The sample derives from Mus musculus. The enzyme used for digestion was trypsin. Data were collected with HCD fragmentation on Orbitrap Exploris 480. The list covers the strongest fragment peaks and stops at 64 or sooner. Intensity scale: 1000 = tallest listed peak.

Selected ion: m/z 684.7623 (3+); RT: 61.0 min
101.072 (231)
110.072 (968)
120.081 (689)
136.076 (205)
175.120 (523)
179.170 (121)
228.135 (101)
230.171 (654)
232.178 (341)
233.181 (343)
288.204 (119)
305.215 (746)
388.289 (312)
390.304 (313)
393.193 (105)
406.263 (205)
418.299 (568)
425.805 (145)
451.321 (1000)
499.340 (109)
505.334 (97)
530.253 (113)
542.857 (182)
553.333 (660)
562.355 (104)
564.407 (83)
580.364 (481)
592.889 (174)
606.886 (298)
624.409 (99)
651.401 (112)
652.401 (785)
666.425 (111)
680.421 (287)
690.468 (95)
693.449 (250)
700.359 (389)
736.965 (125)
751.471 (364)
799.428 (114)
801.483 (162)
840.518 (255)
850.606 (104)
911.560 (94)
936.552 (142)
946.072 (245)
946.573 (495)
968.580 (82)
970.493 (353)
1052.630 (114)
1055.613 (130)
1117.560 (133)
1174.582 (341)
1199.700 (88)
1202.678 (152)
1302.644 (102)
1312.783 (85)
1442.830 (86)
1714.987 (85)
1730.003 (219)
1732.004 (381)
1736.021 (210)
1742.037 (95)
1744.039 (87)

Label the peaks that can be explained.
451.321 is y1 +K[+304.2071] | 580.364 is y2 +E | 693.449 is y3 +L | 840.518 is y4 +F | 968.580 is y5 +Q | 1055.613 is y6 +S | 1202.678 is y7 +F | 418.299 is b1 +[+304.2071]-L | 850.606 is b2 +K[+304.2071] | 425.805 is b2++ | 499.340 is b3++ +F | 542.857 is b4++ +S | 606.886 is b5++ +Q | 680.421 is b6++ +F | 736.965 is b7++ +L | 801.483 is b8++ +E | 562.355 is y2-H2O | 390.304 is a1 | 101.072 is imm Q | 120.081 is imm F | 305.215 is cleaved tag

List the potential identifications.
{"[+304.2071]-LK[+304.2071]FSQFLEK[+304.2071]": "99%"}